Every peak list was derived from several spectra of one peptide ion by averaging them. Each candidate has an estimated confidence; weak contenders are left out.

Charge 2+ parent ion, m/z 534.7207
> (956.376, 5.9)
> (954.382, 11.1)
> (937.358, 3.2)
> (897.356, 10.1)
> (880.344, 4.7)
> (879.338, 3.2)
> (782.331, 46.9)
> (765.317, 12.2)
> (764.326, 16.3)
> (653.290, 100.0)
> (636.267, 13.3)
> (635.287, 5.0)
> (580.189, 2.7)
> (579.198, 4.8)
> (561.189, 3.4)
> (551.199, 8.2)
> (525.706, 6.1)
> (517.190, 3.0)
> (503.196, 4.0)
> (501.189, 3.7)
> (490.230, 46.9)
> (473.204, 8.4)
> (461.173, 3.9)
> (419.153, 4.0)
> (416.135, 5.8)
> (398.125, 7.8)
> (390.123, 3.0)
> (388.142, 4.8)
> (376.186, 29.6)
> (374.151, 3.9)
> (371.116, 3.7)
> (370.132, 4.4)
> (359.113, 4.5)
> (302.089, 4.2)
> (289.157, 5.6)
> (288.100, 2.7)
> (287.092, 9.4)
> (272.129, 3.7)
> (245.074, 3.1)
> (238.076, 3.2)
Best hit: GGGDEYNSNR, probability 99%
Formula: C41H61N15O19 | Intensity explained: 88%
Matched peaks: y5 at 653.290, y4 at 490.230, y6 at 782.331, y3 at 376.186, y6-H2O at 764.326, y5-NH3 at 636.267, y6-H2O iso1 at 765.317, y8 at 954.382, y7 at 897.356, b4 at 287.092, y4-NH3 at 473.204, a6 at 551.199, b5-H2O at 398.125, prec-H2O^2 at 525.706, b5 at 416.135, y2 at 289.157, y5-H2O at 635.287, a5 at 388.142, b6 at 579.198, internal-GGDE at 359.113, internal-GDE at 302.089, y2-NH3 at 272.129, b6-H2O at 561.189, y8-NH3 at 937.358, y7-H2O at 879.338, internal-DE at 245.074, b4 iso1 at 288.100

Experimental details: Organism: Zea mays. The fragmentation method was CID.